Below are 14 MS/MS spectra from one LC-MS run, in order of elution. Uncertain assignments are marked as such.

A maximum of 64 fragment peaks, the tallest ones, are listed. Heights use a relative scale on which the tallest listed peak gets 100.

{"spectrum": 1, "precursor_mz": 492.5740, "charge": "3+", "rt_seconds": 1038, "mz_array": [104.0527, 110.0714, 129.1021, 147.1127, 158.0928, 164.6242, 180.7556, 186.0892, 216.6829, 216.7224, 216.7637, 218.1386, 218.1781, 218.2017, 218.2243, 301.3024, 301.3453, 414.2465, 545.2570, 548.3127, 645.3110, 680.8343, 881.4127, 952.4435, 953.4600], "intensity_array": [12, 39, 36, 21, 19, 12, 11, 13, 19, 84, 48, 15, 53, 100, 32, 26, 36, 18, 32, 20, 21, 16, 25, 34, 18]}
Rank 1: NASIHASMDSARSK as its M+1 isotope
Confidence: 99%
Share of listed intensity explained: 38%
Organism: Mus musculus
Annotated peaks: 110.0714 = imm. H, 129.1021 = y1-18, 952.4435 = y9, 545.2570 = y10(2+), 881.4127 = y8, 147.1127 = y1, 645.3110 = y12(2+), 548.3127 = y5, 158.0928 = a2, 680.8343 = y13(2+), 186.0892 = b2, 104.0527 = imm. M

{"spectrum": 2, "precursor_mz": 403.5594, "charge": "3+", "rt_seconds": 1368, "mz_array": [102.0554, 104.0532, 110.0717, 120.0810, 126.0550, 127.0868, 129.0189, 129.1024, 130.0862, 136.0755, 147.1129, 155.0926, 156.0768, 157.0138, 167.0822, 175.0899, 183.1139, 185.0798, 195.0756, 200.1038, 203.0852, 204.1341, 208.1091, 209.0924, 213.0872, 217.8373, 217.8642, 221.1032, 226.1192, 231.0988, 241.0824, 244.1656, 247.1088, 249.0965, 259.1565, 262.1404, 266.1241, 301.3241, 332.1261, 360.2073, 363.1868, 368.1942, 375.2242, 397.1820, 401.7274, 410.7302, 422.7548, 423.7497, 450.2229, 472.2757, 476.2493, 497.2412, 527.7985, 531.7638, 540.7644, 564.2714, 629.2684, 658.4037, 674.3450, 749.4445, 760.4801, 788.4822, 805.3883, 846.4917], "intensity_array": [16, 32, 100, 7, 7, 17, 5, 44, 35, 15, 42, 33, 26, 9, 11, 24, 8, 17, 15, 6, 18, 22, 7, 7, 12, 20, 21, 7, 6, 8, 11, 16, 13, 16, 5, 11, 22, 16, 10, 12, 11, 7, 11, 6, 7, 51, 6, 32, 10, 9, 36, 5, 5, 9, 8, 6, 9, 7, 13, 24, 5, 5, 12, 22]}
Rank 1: HQPPPIRNLH
Confidence: 65%
Annotated peaks: 110.0717 = imm. H, 423.7497 = y7(2+), 156.0768 = y1, 749.4445 = y6, 266.1241 = b2, 846.4917 = y7, 249.0965 = b2-17, 375.2242 = y6(2+), 472.2757 = y8(2+)

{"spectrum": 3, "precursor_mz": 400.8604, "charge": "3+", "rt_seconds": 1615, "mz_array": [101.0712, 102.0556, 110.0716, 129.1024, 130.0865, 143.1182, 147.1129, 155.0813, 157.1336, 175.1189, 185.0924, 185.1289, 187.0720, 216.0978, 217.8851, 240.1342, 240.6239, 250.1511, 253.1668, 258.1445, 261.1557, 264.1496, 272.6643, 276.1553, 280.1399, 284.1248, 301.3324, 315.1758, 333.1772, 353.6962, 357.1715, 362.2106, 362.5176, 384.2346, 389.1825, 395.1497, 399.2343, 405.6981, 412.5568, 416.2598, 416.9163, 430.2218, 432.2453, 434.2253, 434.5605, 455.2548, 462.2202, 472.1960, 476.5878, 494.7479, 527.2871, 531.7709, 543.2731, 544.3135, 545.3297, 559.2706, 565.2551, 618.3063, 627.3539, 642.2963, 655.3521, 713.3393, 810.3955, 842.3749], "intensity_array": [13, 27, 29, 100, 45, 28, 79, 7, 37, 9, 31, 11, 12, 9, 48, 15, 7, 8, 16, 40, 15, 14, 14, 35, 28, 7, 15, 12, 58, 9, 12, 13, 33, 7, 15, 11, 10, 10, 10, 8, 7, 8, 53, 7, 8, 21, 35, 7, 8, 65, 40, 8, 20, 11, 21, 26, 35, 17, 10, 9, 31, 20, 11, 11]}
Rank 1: DPCRLGPGEEK
Confidence: 99%
Share of listed intensity explained: 44%
Organism: Mus musculus
Annotated peaks: 129.1024 = y1-18, 147.1129 = y1, 494.7479 = y9(2+), 130.0865 = y1-17, 258.1445 = y2-18, 462.2202 = y4, 276.1553 = y2, 362.5176 = y10(3+), 185.0924 = a2, 280.1399 = y5(2+), 102.0556 = imm. E, 559.2706 = y5, 543.2731 = y10(2+), 357.1715 = internal PCR, 642.2963 = b6, 430.2218 = internal CRLG, 472.1960 = b4, 284.1248 = internal PGE

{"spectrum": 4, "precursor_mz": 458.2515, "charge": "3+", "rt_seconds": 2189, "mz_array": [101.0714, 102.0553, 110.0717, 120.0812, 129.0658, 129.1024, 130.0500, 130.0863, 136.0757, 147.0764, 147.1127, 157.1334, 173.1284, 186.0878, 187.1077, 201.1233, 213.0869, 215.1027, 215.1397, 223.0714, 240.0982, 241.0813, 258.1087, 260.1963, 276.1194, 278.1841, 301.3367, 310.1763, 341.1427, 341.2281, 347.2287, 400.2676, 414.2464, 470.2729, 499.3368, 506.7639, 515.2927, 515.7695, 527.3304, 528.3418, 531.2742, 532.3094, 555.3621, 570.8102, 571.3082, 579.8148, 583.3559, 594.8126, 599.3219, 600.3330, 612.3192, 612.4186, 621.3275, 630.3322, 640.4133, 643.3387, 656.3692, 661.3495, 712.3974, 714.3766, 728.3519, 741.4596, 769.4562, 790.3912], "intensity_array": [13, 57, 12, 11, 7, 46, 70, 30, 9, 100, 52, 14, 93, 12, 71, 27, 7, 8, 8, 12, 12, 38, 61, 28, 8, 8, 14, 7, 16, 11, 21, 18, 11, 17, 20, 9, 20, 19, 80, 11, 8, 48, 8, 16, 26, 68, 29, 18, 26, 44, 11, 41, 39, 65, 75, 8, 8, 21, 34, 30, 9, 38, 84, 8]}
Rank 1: LARLEEEGQSLK
Confidence: 99%
Share of listed intensity explained: 31%
Organism: Mus musculus
Peptide ends: one end was not made by the enzyme
Annotated peaks: 630.3322 = y11(2+), 102.0553 = imm. E, 147.1127 = y1, 532.3094 = y5, 129.1024 = y1-18, 621.3275 = y11-18(2+), 712.3974 = b6, 130.0863 = y1-17, 583.3559 = b5, 260.1963 = y2, 347.2287 = y3, 661.3495 = y6, 594.8126 = y10(2+), 470.2729 = internal ARLE, 157.1334 = a2, 101.0714 = imm. Q, 341.2281 = b3, 555.3621 = a5, 790.3912 = y7, 643.3387 = y6-18

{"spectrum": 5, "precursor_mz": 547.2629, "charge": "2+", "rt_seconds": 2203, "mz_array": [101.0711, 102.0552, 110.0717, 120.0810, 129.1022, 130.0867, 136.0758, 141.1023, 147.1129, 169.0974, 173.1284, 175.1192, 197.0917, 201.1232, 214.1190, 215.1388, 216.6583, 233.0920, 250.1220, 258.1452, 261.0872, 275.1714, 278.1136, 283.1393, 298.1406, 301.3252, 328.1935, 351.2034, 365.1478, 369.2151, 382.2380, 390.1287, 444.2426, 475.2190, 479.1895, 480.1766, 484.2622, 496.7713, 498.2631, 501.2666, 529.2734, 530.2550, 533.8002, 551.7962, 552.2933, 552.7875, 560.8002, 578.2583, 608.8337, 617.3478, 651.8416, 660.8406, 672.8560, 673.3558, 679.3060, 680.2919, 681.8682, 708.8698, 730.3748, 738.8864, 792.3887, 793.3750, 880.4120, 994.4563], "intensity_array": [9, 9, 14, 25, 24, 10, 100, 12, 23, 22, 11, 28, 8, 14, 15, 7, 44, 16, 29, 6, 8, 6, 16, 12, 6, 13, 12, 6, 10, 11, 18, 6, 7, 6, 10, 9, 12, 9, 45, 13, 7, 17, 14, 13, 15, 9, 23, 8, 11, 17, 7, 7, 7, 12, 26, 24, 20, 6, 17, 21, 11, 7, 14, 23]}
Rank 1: VNSITVDN[Deamidated]CK
Confidence: 98%
Share of listed intensity explained: 21%
Organism: Mus musculus
Annotated peaks: 250.1220 = y2, 680.2919 = y6, 129.1022 = y1-18, 994.4563 = y9, 147.1129 = y1, 214.1190 = b2, 880.4120 = y8, 283.1393 = b3-18, 130.0867 = y1-17, 365.1478 = y3, 480.1766 = y4, 197.0917 = b2-17, 793.3750 = y7

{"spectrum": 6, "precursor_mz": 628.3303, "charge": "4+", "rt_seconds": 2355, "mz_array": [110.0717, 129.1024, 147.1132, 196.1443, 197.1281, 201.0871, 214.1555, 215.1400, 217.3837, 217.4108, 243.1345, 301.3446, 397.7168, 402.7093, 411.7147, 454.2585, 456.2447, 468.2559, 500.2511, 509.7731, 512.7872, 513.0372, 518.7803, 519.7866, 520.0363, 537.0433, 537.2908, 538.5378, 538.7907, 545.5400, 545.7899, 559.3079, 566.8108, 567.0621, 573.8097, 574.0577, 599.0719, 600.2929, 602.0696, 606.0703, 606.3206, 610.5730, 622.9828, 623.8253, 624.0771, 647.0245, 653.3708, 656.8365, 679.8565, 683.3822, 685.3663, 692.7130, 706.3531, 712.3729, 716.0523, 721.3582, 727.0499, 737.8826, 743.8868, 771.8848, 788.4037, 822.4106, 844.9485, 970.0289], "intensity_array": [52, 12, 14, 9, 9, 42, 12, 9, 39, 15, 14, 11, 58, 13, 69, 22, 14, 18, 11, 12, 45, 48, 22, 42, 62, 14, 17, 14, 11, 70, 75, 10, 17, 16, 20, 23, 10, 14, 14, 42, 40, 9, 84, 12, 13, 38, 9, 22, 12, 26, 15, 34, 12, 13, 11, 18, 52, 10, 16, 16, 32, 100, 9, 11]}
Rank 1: IERQGTHITVVAHSRPVGHCLEA
Confidence: 90%
Share of listed intensity explained: 36%
Organism: Mus musculus
Peptide ends: one end was not made by the enzyme
Annotated peaks: 822.4106 = b7, 411.7147 = b7(2+), 727.0499 = b20(3+), 110.0717 = imm. H, 201.0871 = y2-18, 647.0245 = b18(3+), 692.7130 = b19(3+), 788.4037 = y15(2+), 518.7803 = b9(2+), 468.2559 = b8(2+), 685.3663 = b6, 243.1345 = b2, 624.0771 = precursor-17(4+), 402.7093 = b7-18(2+), 509.7731 = b9-18(2+), 623.8253 = precursor-18(4+), 970.0289 = b18(2+), 559.3079 = b10-18(2+), 737.8826 = y14(2+), 215.1400 = a2, 653.3708 = b12(2+), 844.9485 = y16(2+)

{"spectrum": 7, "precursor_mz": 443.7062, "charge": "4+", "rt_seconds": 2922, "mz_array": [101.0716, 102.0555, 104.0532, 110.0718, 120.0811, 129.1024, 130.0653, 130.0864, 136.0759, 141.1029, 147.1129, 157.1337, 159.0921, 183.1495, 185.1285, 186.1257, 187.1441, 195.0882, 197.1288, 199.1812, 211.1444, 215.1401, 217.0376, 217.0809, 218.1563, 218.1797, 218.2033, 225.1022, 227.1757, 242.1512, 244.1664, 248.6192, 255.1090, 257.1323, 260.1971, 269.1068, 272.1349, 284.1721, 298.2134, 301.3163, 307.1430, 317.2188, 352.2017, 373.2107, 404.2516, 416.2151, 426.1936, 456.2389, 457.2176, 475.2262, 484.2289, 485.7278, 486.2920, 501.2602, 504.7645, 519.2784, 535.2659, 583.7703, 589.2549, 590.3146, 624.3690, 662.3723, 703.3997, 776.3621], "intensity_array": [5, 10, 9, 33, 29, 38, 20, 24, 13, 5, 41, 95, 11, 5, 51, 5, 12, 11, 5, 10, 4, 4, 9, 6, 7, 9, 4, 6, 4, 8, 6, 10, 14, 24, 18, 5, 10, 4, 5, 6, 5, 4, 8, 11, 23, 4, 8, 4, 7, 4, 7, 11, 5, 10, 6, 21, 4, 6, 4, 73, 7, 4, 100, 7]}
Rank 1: DRWMNVGHEEEELK
Confidence: 99%
Share of listed intensity explained: 27%
Organism: Mus musculus
Annotated peaks: 147.1129 = y1, 129.1024 = y1-18, 110.0718 = imm. H, 130.0864 = y1-17, 260.1971 = y2, 255.1090 = b2-17, 159.0921 = imm. W, 485.7278 = y8(2+), 102.0555 = imm. E, 501.2602 = y4-17, 272.1349 = b2, 104.0532 = imm. M, 776.3621 = y6, 457.2176 = y7(2+), 583.7703 = y10-17(2+), 535.2659 = y9(2+), 589.2549 = b4

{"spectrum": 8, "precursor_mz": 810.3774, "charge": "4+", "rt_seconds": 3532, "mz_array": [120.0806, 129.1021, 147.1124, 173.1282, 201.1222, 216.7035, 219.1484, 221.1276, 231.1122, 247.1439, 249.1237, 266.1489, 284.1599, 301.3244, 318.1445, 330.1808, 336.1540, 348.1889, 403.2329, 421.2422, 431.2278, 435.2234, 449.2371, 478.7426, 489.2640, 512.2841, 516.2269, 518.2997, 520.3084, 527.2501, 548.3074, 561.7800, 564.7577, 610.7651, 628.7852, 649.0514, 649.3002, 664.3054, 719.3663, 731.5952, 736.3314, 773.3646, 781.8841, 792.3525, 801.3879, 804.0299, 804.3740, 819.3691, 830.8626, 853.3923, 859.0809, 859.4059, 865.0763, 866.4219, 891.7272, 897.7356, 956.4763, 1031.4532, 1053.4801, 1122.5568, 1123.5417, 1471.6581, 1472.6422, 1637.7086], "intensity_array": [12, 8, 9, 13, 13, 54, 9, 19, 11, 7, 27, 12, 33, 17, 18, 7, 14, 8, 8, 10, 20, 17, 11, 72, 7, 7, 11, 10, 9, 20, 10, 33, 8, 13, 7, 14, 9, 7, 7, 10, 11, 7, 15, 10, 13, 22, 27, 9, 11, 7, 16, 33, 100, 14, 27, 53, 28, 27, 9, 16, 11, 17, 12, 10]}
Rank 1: LSTFVPYQDRGGQEPAGAGSPS[Phospho]PPEDRNTK
Confidence: 90%
Share of listed intensity explained: 47%
Organism: Mus musculus
Annotated peaks: 478.7426 = y8(2+), 897.7356 = y25(3+), 859.4059 = y7, 284.1599 = b3-18, 561.7800 = y10-98(2+), 956.4763 = y8, 1031.4532 = b29(3+), 431.2278 = b4-18, 318.1445 = internal STF-18, 435.2234 = internal STFV, 1122.5568 = y10-98, 781.8841 = y16-98(2+), 336.1540 = internal STF, 201.1222 = b2, 610.7651 = y10(2+), 173.1282 = a2, 120.0806 = imm. F, 830.8626 = y16(2+), 449.2371 = b4, 518.2997 = y4, 548.3074 = b5, 421.2422 = a4, 147.1124 = y1, 520.3084 = a5, 348.1889 = internal TFV, 129.1021 = y1-18, 330.1808 = internal TFV-18

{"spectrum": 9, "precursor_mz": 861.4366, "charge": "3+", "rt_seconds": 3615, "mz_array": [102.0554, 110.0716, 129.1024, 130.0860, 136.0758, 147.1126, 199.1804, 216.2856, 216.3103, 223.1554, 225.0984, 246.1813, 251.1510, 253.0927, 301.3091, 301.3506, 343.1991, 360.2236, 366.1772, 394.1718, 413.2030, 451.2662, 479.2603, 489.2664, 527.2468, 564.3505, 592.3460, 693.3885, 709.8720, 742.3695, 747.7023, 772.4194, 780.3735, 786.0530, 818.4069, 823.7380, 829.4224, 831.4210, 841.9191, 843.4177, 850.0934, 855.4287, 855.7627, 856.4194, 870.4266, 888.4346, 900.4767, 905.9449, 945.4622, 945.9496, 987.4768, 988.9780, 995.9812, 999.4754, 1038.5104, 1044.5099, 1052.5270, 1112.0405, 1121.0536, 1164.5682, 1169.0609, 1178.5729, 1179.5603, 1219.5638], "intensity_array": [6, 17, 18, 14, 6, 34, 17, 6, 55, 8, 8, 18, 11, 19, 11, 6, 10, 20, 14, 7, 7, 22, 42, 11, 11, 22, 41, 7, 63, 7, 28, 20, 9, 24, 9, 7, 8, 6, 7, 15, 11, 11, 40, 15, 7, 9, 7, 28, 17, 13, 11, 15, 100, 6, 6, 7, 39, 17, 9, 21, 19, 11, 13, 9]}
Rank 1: LLDHITNNQDFRGSAGAPSVENVK
Confidence: 99%
Share of listed intensity explained: 80%
Organism: Mus musculus
Peptide ends: one end was not made by the enzyme
Annotated peaks: 995.9812 = y19(2+), 709.8720 = y14(2+), 479.2603 = b4, 592.3460 = b5, 855.7627 = precursor-17(3+), 1052.5270 = y20(2+), 147.1126 = y1, 905.9449 = b17(2+), 747.7023 = y21(3+), 451.2662 = a4, 564.3505 = a5, 1164.5682 = b10, 360.2236 = y3, 772.4194 = y7, 253.0927 = internal DH, 1169.0609 = b22(2+), 129.1024 = y1-18, 246.1813 = y2, 1112.0405 = b21(2+), 199.1804 = a2, 110.0716 = imm. H, 945.4622 = y18(2+), 988.9780 = b19-18(2+), 366.1772 = internal LDH, 130.0860 = y1-17, 945.9496 = b18-17(2+), 489.2664 = y4, 1178.5729 = y22(2+), 855.4287 = precursor-18(3+), 527.2468 = internal PSVEN, 251.1510 = internal HI, 987.4768 = y19-17(2+), 343.1991 = y3-17, 888.4346 = y17(2+), 1121.0536 = y21(2+), 223.1554 = internal HI-28, 225.0984 = internal DH-28, 900.4767 = y9, 413.2030 = internal PSVE, 823.7380 = y23(3+), 870.4266 = b16(2+), 693.3885 = b6, 841.9191 = b15(2+), 831.4210 = y16(2+), 102.0554 = imm. E, 1038.5104 = b20-18(2+)

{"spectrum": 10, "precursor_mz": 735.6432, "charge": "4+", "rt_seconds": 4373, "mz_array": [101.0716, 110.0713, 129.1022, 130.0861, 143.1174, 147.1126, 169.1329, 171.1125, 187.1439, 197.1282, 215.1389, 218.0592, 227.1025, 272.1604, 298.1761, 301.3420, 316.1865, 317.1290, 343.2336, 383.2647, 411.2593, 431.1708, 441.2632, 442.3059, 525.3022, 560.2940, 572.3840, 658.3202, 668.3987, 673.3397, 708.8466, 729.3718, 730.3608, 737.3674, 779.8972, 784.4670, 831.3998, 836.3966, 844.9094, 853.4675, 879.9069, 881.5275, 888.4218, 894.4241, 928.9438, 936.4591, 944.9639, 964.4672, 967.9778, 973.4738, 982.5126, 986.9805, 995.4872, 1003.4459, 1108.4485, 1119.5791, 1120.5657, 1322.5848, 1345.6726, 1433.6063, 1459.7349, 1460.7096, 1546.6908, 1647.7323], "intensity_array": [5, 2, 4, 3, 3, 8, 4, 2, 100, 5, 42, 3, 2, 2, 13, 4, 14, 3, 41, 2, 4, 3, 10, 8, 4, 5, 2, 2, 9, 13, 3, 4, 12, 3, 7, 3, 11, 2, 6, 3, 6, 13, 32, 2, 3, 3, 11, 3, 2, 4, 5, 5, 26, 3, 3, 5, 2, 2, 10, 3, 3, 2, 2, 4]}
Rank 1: ERFSLYQHQGGLGSQVSALPPN[Deamidated]GLVRK
Confidence: 55%
Annotated peaks: 881.5275 = y8, 441.2632 = y8(2+), 147.1126 = y1, 844.9094 = b15(2+), 101.0716 = imm. Q, 129.1022 = y1-18, 973.4738 = b18(2+), 737.3674 = b13(2+), 964.4672 = b18-18(2+), 130.0861 = y1-17, 928.9438 = b17-18(2+), 784.4670 = y7, 708.8466 = b12(2+), 110.0713 = imm. H, 836.3966 = b15-17(2+), 572.3840 = y5

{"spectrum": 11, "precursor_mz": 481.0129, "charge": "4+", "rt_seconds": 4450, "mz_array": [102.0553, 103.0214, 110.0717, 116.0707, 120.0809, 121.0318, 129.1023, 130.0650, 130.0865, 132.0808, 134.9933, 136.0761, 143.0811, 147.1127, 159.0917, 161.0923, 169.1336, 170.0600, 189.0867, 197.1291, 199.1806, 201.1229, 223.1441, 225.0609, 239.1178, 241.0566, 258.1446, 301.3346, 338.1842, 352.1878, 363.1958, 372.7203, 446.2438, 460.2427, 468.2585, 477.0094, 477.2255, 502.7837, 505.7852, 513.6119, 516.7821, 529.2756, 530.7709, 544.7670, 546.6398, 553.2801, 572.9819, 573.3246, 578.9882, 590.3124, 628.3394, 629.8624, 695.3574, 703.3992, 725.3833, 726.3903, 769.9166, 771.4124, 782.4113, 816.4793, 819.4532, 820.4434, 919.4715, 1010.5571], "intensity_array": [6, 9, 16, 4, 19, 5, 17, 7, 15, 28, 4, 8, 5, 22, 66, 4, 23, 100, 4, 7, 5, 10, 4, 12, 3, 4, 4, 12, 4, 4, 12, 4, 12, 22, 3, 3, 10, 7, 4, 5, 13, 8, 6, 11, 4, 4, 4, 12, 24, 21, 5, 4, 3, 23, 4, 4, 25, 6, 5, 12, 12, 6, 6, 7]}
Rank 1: WPVSVRAN[Deamidated]GHLLLNSEK
Confidence: 90%
Share of listed intensity explained: 47%
Organism: Mus musculus
Annotated peaks: 159.0917 = imm. W, 769.9166 = y14(2+), 578.9882 = y16(3+), 703.3992 = y6, 169.1336 = internal PV-28, 147.1127 = y1, 590.3124 = y5, 129.1023 = y1-18, 110.0717 = imm. H, 130.0865 = y1-17, 819.4532 = y15(2+), 816.4793 = y7, 544.7670 = b10-17(2+), 477.2255 = y4, 1010.5571 = y9, 197.1291 = internal PV, 771.4124 = b14-17(2+), 102.0553 = imm. E, 513.6119 = y14(3+), 258.1446 = y2-18, 553.2801 = b10(2+), 726.3903 = y13(2+), 546.6398 = y15(3+), 505.7852 = y9(2+), 239.1178 = y4(2+)

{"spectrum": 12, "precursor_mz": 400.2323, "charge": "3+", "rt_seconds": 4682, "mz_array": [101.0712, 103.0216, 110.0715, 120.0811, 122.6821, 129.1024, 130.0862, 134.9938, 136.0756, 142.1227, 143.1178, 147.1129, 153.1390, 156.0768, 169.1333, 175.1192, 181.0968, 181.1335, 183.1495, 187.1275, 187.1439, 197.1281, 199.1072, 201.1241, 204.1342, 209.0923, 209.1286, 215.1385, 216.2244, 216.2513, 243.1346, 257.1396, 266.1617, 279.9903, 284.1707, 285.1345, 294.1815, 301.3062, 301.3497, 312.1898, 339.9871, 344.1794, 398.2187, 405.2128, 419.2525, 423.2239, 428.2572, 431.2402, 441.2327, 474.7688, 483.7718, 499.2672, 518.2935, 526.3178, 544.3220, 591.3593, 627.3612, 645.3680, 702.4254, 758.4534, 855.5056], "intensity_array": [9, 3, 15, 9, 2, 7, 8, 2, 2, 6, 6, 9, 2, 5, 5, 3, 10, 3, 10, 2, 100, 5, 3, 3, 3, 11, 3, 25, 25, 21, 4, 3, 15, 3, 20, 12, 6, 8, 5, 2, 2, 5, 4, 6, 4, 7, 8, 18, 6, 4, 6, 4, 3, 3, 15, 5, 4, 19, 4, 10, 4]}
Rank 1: TIEPLTLFHK
Confidence: 99%
Share of listed intensity explained: 66%
Organism: Mus musculus
Peptide ends: one end was not made by the enzyme
Annotated peaks: 187.1439 = a2, 215.1385 = b2, 284.1707 = y2, 645.3680 = y5, 431.2402 = y3, 544.3220 = y4, 266.1617 = y2-18, 110.0715 = imm. H, 285.1345 = internal FH, 758.4534 = y6, 147.1129 = y1, 120.0811 = imm. F, 428.2572 = y7(2+), 130.0862 = y1-17, 129.1024 = y1-18, 423.2239 = b4-18, 483.7718 = y8-18(2+), 294.1815 = internal PLT-18, 441.2327 = b4, 344.1794 = b3, 197.1281 = b2-18, 419.2525 = y7-18(2+), 855.5056 = y7, 243.1346 = internal IE, 398.2187 = internal LFH, 627.3612 = y5-18, 499.2672 = internal TLFH, 257.1396 = internal FH-28, 312.1898 = internal PLT

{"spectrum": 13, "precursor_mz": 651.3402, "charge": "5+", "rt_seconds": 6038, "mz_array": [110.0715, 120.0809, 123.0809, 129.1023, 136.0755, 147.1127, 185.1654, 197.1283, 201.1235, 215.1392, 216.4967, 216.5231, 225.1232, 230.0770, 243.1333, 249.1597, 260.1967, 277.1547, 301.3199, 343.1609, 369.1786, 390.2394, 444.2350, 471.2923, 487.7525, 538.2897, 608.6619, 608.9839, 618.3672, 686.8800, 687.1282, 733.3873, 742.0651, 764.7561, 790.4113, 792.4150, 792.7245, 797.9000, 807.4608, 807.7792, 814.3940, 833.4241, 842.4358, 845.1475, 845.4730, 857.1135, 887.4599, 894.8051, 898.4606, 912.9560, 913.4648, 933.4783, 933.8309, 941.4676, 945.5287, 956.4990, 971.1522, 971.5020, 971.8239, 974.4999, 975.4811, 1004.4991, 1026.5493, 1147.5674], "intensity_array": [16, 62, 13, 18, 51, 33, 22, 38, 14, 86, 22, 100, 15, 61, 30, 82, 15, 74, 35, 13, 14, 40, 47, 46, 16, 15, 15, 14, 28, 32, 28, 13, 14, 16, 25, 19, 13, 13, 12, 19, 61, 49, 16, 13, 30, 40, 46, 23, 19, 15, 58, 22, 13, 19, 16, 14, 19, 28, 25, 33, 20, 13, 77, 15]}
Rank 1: ELVN[Deamidated]NLAEIYGRIEREHQISPGDFPNLK
Confidence: 35%
Other candidates: ELVNN[Deamidated]LAEIYGRIEREHQISPGDFPNLK, 30%; ELVNNLAEIYGRIEREHQISPGDFPNLK as its M+1 isotope, 15%
Organism: Mus musculus
Annotated peaks (top candidate): 215.1392 = a2, 120.0809 = imm. F, 136.0755 = imm. Y, 833.4241 = y21(3+), 444.2350 = y8(2+), 887.4599 = y8, 471.2923 = y4, 857.1135 = y22(3+), 974.4999 = y9, 147.1127 = y1, 243.1333 = b2, 618.3672 = y5, 790.4113 = y7, 894.8051 = y23(3+), 971.1522 = y25(3+), 129.1023 = y1-18, 487.7525 = y9(2+), 110.0715 = imm. H, 260.1967 = y2, 225.1232 = b2-18, 733.3873 = y6, 343.1609 = internal N[Deamidated]NL

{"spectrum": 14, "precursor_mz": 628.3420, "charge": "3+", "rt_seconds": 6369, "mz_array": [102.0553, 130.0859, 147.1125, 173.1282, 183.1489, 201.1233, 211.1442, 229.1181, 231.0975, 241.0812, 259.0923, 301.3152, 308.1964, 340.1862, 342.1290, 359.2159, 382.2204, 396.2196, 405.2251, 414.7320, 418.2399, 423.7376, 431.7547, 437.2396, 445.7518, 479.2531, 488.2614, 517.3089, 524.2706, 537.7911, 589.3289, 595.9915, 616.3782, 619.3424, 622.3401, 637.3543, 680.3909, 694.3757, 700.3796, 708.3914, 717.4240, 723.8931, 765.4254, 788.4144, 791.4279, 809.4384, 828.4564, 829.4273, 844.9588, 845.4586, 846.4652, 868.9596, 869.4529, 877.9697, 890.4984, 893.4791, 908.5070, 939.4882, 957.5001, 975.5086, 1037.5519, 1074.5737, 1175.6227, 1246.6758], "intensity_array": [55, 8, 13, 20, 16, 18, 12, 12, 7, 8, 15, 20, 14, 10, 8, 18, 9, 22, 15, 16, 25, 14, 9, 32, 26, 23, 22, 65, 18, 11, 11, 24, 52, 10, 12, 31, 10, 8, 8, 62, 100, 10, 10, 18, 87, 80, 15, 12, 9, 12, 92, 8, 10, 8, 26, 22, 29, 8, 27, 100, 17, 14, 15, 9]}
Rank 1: QLFRMVAEVFILWCK
Confidence: 70%
Annotated peaks: 975.5086 = b8, 846.4652 = b7, 809.4384 = y6, 102.0553 = imm. E, 908.5070 = y7, 957.5001 = b8-18, 479.2531 = b8-18(2+), 488.2614 = b8(2+), 1037.5519 = y8, 414.7320 = b7-18(2+), 405.2251 = y6(2+), 828.4564 = b7-18, 1074.5737 = b9, 423.7376 = b7(2+), 147.1125 = y1, 622.3401 = precursor-18(3+), 829.4273 = b7-17, 537.7911 = b9(2+), 869.4529 = y14-17(2+), 868.9596 = b14(2+), 130.0859 = y1-17, 877.9697 = y14(2+)

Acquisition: Material from Mus musculus was analysed. Recorded for this sample: strain: C57BL/10J; extract: SDS lysate, MED FASP LysC and trypsin digest. Digestion protease: trypsin. The instrument was Q Exactive HF, and the fragmentation method was HCD.